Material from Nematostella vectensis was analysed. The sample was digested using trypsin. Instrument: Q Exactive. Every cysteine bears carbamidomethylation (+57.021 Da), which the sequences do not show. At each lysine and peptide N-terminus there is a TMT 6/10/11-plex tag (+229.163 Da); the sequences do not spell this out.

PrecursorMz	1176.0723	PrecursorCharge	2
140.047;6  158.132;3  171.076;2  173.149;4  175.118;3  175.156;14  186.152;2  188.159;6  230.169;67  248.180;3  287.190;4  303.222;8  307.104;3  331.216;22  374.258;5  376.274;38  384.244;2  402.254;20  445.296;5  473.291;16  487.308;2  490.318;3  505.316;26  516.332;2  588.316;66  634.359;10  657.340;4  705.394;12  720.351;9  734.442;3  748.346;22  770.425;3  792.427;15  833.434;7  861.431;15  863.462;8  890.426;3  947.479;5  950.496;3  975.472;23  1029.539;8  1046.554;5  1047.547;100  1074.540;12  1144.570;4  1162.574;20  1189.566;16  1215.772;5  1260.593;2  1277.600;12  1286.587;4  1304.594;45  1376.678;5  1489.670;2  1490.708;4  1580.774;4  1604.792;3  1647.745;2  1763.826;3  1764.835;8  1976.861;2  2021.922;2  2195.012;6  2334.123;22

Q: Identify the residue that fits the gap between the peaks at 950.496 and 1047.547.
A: Gap of 97.051 observed, consistent with residue mass 97.053 for proline (P).

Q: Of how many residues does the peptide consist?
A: 18 amino acid residues.

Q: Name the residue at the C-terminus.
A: Lysine, symbol K.

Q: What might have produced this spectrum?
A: TAADCLNVDDPSASAEEK
Assignment confidence: almost certain

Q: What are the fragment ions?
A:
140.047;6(unassigned)  158.132;3(unassigned)  171.076;2(unassigned)  173.149;4(unassigned)  175.118;3(unassigned)  175.156;14(unassigned)  186.152;2(unassigned)  188.159;6(unassigned)  230.169;67(whole tag)  248.180;3(unassigned)  287.190;4(unassigned)  303.222;8(a1)  307.104;3(unassigned)  331.216;22(b1)  374.258;5(a2)  376.274;38(y1)  384.244;2(b2-18)  402.254;20(b2)  445.296;5(a3)  473.291;16(b3)  487.308;2(y2-18)  490.318;3(unassigned)  505.316;26(y2)  516.332;2(unassigned)  588.316;66(b4)  634.359;10(y3)  657.340;4(unassigned)  705.394;12(y4)  720.351;9(a5)  734.442;3(unassigned)  748.346;22(b5)  770.425;3(unassigned)  792.427;15(y5)  833.434;7(a6)  861.431;15(b6)  863.462;8(y6)  890.426;3(unassigned)  947.479;5(a7)  950.496;3(y7)  975.472;23(b7)  1029.539;8(y8-18)  1046.554;5(unassigned)  1047.547;100(y8)  1074.540;12(b8)  1144.570;4(y9-18)  1162.574;20(y9)  1189.566;16(b9)  1215.772;5(unassigned)  1260.593;2(unassigned)  1277.600;12(y10)  1286.587;4(b10-18)  1304.594;45(b10)  1376.678;5(y11)  1489.670;2(unassigned)  1490.708;4(y12)  1580.774;4(unassigned)  1604.792;3(unassigned)  1647.745;2(unassigned)  1763.826;3(y14)  1764.835;8(unassigned)  1976.861;2(unassigned)  2021.922;2(unassigned)  2195.012;6(unassigned)  2334.123;22(unassigned)

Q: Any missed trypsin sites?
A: No.

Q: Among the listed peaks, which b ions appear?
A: b1, b2, b3, b4, b5, b6, b7, b8, b9 and b10.

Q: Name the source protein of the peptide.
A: Uncharacterized protein (NEMVEDRAFT_v1g238805, A7RJU3), residues 238 to 255.

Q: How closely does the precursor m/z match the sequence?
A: Against the calculated m/z of 1176.0755, the error is -2.7 ppm.